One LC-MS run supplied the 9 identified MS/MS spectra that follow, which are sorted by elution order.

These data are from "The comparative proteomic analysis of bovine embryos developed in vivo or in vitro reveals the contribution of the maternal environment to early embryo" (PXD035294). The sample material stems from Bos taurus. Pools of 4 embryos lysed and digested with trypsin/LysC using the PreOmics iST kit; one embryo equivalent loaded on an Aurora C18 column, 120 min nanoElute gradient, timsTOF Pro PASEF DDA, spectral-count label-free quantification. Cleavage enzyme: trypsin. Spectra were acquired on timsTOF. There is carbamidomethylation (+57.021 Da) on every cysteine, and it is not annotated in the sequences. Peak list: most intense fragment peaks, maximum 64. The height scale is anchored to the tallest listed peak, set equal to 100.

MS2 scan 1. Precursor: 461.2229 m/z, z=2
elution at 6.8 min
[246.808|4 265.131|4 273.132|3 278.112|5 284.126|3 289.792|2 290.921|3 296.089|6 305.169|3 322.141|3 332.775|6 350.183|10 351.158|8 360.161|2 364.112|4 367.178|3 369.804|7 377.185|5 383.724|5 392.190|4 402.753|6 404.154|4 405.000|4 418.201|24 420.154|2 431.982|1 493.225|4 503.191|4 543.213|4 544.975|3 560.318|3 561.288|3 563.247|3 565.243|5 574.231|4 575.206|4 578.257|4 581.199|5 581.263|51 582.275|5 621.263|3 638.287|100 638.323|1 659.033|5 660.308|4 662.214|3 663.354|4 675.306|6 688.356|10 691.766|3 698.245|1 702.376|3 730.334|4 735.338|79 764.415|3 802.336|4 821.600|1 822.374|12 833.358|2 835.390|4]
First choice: VSPGYGEGR - firm
Elemental formula: C39H60N12O14
Calculated monoisotopic mass: 920.4352 Da
Intensity explained: 57%
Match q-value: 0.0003
Protein match: Heterogeneous nuclear ribonucleoproteins A2/B1 (LOC538435, A0A3Q1NDV9)
Residues: 267-275
Organism: Bos taurus
Identified fragments: y4 418.20, y5 581.26, y6 638.29, y7 735.34, y8 822.37, y5-H2O 563.25, y6-NH3 621.26, GYG internal 278.11

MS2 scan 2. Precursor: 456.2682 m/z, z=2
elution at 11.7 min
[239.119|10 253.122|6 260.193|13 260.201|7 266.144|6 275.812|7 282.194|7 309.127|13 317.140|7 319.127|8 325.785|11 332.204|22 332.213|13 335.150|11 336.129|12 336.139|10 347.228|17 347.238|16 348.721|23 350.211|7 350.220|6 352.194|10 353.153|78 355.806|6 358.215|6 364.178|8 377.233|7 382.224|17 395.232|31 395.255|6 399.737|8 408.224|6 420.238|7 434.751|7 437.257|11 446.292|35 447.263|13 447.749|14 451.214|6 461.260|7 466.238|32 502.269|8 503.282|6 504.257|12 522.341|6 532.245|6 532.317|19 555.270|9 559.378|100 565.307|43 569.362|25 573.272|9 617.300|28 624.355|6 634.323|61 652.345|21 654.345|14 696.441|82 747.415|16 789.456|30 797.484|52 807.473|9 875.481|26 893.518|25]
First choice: NTHLVSLK - firm
Elemental formula: C40H70N12O12
Calculated monoisotopic mass: 910.5236 Da
Intensity explained: 55%
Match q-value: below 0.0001
Protein match: 2-oxoglutarate dehydrogenase-like, mitochondrial (OGDHL, A0A3Q1MWU4)
Residues: 1127-1134
Organism: Bos taurus
Identified fragments: y2 260.19, y3 347.23, y4 446.29, y5 559.38, y6 696.44, y6^2 348.72, y7 797.48, b3 353.15, b4 466.24, b5 565.31, b6 652.35, b3-H2O 335.15, b3-NH3 336.13, b6-H2O 634.32, b7-H2O 747.42, prec-H2O^2 447.26, prec-NH3^2 447.75, THL internal 352.19

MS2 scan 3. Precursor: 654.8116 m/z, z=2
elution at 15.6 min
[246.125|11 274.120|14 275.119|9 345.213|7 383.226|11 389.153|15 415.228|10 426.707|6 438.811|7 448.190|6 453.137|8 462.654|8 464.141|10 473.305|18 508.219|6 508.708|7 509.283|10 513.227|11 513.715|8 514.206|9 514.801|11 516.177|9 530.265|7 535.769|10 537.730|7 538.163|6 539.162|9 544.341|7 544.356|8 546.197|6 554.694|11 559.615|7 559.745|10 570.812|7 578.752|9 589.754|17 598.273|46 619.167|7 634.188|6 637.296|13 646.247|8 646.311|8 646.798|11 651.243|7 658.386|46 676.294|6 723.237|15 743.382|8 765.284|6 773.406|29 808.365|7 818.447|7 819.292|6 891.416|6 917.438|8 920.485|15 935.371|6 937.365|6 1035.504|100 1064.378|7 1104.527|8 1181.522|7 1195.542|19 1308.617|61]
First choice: ICDFDNATKPK - firm
Elemental formula: C56H89N15O19S
Calculated monoisotopic mass: 1307.6180 Da
Intensity explained: 54%
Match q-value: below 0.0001
Identified fragments: y4 473.31, y5 544.34, y6 658.39, y7 773.41, y8 920.49, y9 1035.50, y10 1195.54, y10^2 598.27, b2 274.12, b3 389.15, b5 651.24, b6 765.28, b8 937.37, y10-NH3^2 589.75, b7-NH3 819.29, a2 246.13, prec-NH3^2 646.31, prec 1308.62, NATK internal 415.23

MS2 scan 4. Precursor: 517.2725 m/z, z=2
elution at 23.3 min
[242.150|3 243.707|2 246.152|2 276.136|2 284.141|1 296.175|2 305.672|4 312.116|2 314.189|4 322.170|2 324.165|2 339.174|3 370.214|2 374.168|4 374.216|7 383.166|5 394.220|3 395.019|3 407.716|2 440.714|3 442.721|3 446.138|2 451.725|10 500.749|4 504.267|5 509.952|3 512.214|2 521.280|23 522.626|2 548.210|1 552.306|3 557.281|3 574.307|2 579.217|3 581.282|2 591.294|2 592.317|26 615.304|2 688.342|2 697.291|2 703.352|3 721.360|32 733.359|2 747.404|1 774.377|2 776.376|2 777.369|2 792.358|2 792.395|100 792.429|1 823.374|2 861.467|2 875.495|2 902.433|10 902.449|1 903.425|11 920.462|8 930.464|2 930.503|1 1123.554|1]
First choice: LQAEAFQAR - firm
Elemental formula: C45H72N14O14
Calculated monoisotopic mass: 1032.5352 Da
Intensity explained: 66%
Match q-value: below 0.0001
Identified fragments: y2 246.15, y3 374.22, y4 521.28, y5 592.32, y6 721.36, y7 792.40, y8 920.46, b2 242.15, y6-H2O 703.35, y7-H2O 774.38, y8-H2O 902.45, y8-NH3 903.43, y8-H2O^2 451.73, FQ internal 276.14

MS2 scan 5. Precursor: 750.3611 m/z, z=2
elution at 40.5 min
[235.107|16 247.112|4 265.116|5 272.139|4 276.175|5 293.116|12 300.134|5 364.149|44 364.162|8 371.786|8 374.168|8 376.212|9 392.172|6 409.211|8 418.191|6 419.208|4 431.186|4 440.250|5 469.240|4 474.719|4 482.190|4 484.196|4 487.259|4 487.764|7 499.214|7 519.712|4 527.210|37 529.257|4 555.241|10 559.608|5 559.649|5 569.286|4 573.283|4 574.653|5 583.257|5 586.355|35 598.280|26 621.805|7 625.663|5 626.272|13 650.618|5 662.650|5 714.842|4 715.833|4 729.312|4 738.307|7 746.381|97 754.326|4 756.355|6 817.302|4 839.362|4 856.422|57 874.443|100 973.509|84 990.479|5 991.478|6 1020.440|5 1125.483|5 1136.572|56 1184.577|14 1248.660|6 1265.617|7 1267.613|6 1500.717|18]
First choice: AYEYVQCPITGAK - firm
Elemental formula: C67H102N16O21S
Calculated monoisotopic mass: 1498.7126 Da
Intensity explained: 67%
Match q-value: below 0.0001
Protein match: Holocytochrome c-type synthase (HCCS, A5PJG7)
Residues: 67-79
Organism: Bos taurus
Identified fragments: y4 376.21, y6 586.36, y7 746.38, y8 874.44, y9 973.51, y9^2 487.26, y10 1136.57, y11 1265.62, y12^2 714.84, b2 235.11, b3 364.15, b4 527.21, b5 626.27, b6 754.33, y8-H2O 856.42, a4 499.21, PITGA internal 440.25, YEYV internal 555.24

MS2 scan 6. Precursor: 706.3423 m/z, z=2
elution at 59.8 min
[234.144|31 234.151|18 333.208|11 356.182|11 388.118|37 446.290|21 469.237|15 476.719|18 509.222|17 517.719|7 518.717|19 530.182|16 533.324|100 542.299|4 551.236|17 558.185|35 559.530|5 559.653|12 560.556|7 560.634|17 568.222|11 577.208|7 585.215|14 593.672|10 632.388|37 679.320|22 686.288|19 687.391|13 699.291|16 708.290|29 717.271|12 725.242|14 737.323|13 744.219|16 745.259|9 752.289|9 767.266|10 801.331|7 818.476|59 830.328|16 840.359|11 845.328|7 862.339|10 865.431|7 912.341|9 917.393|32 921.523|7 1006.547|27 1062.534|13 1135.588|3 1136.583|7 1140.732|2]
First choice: EM(+15.99)ESTWVSLVSK - firm
Elemental formula: C61H98N14O22S
Calculated monoisotopic mass: 1410.6701 Da
Intensity explained: 36%
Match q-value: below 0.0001
Protein match: Pre-mRNA-splicing factor SPF27 (BCAS2, Q5E9D4)
Residues: 180-191
Organism: Bos taurus
Identified fragments: y2 234.14, y3 333.21, y4 446.29, y5 533.32, y6 632.39, y7 818.48, y9 1006.55, y10 1135.59, b3-H2O 388.12

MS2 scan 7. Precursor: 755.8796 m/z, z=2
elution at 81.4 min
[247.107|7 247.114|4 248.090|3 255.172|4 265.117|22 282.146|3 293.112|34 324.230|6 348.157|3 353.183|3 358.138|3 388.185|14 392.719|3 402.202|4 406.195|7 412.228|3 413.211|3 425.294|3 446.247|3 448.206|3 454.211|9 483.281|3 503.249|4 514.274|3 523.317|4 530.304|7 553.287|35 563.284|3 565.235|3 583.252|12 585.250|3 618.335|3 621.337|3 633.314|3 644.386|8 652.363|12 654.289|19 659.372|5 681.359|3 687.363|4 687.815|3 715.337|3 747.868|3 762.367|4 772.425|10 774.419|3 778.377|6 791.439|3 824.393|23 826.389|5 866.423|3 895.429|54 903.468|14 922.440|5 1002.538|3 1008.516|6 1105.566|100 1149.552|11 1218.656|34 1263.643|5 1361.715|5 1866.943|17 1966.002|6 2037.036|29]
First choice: EYLPIAGLAEFCK - firm
Elemental formula: C70H107N15O20S
Calculated monoisotopic mass: 1509.7538 Da
Intensity explained: 61%
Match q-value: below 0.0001
Identified fragments: y3 454.21, y4 583.25, y5 654.29, y7 824.39, y8 895.43, y9 1008.52, y10 1105.57, y10^2 553.29, y11 1218.66, b2 293.11, b3 406.20, b4 503.25, b6 687.36, b3-H2O 388.19, a2 265.12, a6 659.37, LPI internal 324.23

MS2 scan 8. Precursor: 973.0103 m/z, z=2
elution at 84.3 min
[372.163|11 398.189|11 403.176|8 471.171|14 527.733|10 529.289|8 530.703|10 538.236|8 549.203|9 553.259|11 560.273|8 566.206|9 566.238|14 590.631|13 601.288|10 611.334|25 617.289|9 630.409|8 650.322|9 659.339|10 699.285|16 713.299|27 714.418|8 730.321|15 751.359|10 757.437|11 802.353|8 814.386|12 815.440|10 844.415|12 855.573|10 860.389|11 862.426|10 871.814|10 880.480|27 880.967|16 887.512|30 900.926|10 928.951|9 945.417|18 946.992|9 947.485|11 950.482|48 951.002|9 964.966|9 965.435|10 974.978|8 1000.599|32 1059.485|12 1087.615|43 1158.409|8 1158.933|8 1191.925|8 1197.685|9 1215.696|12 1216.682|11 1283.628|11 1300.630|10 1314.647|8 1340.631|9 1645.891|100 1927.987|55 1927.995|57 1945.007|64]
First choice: GQNPWFQSIQIDTVAIK - good
Elemental formula: C89H137N23O26
Calculated monoisotopic mass: 1944.0105 Da
Intensity explained: 37%
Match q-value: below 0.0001
Protein match: SLC3A2 protein (SLC3A2, Q08DL0)
Residues: 255-271
Organism: Bos taurus
Identified fragments: y8 887.51, y9 1000.60, y10 1087.62, y11 1215.70, y14 1645.89, y15^2 880.48, b6 730.32, b8 945.42, y11-H2O 1197.69, b5-NH3 566.24, b6-NH3 713.30, prec 1945.01

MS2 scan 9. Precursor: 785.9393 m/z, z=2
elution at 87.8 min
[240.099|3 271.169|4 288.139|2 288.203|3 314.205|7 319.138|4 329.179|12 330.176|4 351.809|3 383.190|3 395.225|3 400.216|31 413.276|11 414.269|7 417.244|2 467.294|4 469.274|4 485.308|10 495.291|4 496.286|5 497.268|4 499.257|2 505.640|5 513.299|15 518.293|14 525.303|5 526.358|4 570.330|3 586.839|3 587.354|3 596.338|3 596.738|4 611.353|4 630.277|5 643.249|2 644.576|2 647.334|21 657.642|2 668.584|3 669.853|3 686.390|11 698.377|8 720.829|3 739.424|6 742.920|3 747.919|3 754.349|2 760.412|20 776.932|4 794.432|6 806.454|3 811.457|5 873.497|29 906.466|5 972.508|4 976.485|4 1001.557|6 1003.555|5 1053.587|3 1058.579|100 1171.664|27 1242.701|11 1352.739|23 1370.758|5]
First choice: SLQALGQIIETELR - firm
Elemental formula: C68H119N19O23
Calculated monoisotopic mass: 1569.8726 Da
Intensity explained: 69%
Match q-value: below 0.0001
Protein match: Phenylalanine--tRNA ligase alpha subunit (FARSA, A7MBD4)
Residues: 43-56
Organism: Bos taurus
Identified fragments: y2 288.20, y3 417.24, y4 518.29, y5 647.33, y6 760.41, y7 873.50, y8 1001.56, y9 1058.58, y10 1171.66, y11 1242.70, y12 1370.76, b3 329.18, b4 400.22, b5 513.30, b6 570.33, b7 698.38, b8 811.46, b10 1053.59, y12-H2O 1352.74, b4-NH3 383.19, b5-H2O 495.29, b8-NH3 794.43, a5 485.31, prec-H2O^2 776.93